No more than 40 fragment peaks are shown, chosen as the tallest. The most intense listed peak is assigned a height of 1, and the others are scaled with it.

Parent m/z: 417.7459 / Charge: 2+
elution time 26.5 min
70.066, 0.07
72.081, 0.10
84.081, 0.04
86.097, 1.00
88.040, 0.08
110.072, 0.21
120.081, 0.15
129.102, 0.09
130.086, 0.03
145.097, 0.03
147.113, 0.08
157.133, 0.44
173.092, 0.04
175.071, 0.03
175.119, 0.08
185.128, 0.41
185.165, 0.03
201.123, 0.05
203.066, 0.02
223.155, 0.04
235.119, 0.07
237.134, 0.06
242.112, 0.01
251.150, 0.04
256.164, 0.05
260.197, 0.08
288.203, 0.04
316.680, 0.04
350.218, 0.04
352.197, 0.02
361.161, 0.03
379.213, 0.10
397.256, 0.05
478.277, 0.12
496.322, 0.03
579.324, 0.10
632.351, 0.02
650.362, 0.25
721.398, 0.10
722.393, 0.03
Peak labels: y1 (175.119), y3 (379.213), y4 (478.277), y5 (579.324), y6 (650.362), y7 (721.398), b2 (185.128), b3 (256.164), y6-H2O (632.351), y6-H2O++ (316.680), y7-H2O++ (352.197), a2 (157.133), int(AT-CO) (145.097), int(AT) (173.092), int(TV) (201.123), immonium V (72.081), immonium L/I (86.097), immonium F (120.081)
Candidates, best first: {"LAATVGFR": "99%"}
Formula: C38H63N11O10
Precursor mass error: +1.6 ppm
Bonds covered: 6 of 7
Source protein: Titin (PSYICH_LOCUS13790, A0A9P0D7V0)
Taxon: Psylliodes chrysocephalus
Neutral mass: 833.477 Da
Residues the ladder does not order: G6-F7

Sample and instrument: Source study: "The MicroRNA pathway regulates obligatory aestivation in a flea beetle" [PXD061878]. The specimen is from Psylliodes chrysocephalus. The sample: material: whole body, adult females (pool of 4). Digestion protease: trypsin. Instrument: Q Exactive; fragmentation: HCD.